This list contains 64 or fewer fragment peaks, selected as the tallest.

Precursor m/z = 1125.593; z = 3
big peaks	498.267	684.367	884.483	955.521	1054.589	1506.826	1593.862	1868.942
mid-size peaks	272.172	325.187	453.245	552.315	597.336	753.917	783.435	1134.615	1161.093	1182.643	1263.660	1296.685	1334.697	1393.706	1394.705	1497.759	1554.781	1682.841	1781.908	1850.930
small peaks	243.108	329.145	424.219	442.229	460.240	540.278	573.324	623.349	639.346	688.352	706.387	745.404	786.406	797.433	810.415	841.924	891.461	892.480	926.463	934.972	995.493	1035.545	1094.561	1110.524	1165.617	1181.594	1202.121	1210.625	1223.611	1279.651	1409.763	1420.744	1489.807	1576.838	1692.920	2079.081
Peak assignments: 272.172 y2 +PR; 498.267 y4 +PE; 597.336 y5 +V; 684.367 y6 +S; 783.435 y7 +V; 884.483 y8 +T; 955.521 y9 +A; 1054.589 y10 +V; 1182.643 y11 +Q; 1296.685 y12 +N; 1409.763 y13 +L; 1506.826 y14 +P; 753.917 y14²⁺; 1593.862 y15 +S; 797.433 y15²⁺; 1692.920 y16 +V; 460.240 b5; 573.324 b6 +L; 688.352 b7 +D; 1035.545 b10 +PIH; 1134.615 b11 +V; 1263.660 b12 +E; 1334.697 b13 +A; 1497.759 b14 +Y; 1554.781 b15 +G; 1682.841 b16 +Q; 841.924 b16²⁺; 1781.908 b17 +V; 891.461 b17²⁺; 1868.942 b18 +S; 934.972 b18²⁺; 2079.081 b20 +PL; 1161.093 b22²⁺ +NQ; 1210.625 b23²⁺ +V; 1165.617 y11-NH3; 1489.807 y14-NH3; 745.404 y14-NH3²⁺; 1576.838 y15-NH3; 329.145 b4-H2O; 442.229 b5-H2O; 1850.930 b18-H2O; 926.463 b18-NH3²⁺; 1202.121 b23-NH3²⁺; 243.108 int. NQ; 325.187 int. PLN; 453.245 int. PLNQ; 552.315 int. PLNQV; 623.349 int. PLNQVA
Peptide matches:
#1 ASTSLLDPIHVEAYGQVSPLNQVATVSVPEPR | very high, 99%
Mods: none; Formula: C149H240N40O49; Calculated mass: 3373.7518 Da; Backbone bonds with an ion: 23 of 31; Protein match: Ribosome-recycling factor (frr, A0A3G8M1L0); Location: 33-64; Order taken from the database: A1-L5, P8-H10, P29-E30, P31-R32

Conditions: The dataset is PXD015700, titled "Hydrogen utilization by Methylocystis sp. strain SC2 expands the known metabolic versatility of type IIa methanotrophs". The sample was taken from Methylocystis hydrogenophila. Recorded for this sample: strain: SC2; material: cells. Peptides were produced with trypsin as the protease. Spectra were acquired on Q Exactive.